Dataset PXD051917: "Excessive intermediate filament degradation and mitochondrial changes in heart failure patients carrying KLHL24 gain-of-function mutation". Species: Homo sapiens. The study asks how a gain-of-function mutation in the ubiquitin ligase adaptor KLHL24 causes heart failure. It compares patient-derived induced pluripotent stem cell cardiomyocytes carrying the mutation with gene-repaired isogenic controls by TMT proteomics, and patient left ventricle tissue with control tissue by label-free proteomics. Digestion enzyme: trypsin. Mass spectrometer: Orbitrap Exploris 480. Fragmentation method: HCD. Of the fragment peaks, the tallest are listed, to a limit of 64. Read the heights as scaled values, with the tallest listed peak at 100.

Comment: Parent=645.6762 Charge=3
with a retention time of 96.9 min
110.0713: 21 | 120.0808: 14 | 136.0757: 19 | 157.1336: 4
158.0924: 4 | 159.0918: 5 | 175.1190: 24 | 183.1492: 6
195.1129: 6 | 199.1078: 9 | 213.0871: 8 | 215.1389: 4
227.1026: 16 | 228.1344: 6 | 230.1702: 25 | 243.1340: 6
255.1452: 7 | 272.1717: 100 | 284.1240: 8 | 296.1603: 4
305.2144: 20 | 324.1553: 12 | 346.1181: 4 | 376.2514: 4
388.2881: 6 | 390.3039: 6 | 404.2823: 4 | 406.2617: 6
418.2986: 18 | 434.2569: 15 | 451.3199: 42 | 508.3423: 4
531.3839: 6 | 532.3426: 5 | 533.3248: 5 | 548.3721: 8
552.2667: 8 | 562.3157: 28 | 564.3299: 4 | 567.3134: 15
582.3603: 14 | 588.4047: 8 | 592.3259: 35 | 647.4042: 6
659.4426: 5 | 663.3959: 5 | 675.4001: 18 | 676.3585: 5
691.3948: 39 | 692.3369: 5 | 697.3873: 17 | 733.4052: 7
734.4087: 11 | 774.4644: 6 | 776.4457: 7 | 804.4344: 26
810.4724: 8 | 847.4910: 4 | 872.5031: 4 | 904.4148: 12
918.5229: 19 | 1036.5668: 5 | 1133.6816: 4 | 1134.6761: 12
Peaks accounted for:
- 175.1190: y1 +R
- 272.1717: y2 +P
- 692.3369: y6
- 904.4148: y8 +PD
- 406.2617: b1 +(tmtpro)-T
- 592.3259: b3 +GE
- 691.3948: b4 +V
- 918.5229: b6 +LN
- 158.0924: y1-NH3
- 255.1452: y2-NH3
- 564.3299: a3
- 663.3959: a4
- 284.1240: internal-PDA
- 136.0757: imm(Y)
- 305.2144: intact tag
Sequences that fit:
  (tmtpro)-TGEVLNIPDAYADPR: 99%
Chemical formula: C79[13C]7H136N20[15N]2O28
Mass error: -0.1 ppm
Protein: cAMP and cAMP-inhibited cGMP 3',5'-cyclic phosphodiesterase 10A (PDE10A, Q9Y233)
Neutral mass: 1934.007 Da
Stretches of unproven order: G2-E3, L5-N6, P8-D9, A10-D13
Apparently also in the isolation window: (tmtpro)-EQLEPPEIDMK(tmtpro)/3 at m/z 646.36, with y1 451.3199, b2 562.3157, y2 582.3603, b3 675.4001, y3 697.3873, y4 810.4724, y6 1036.5668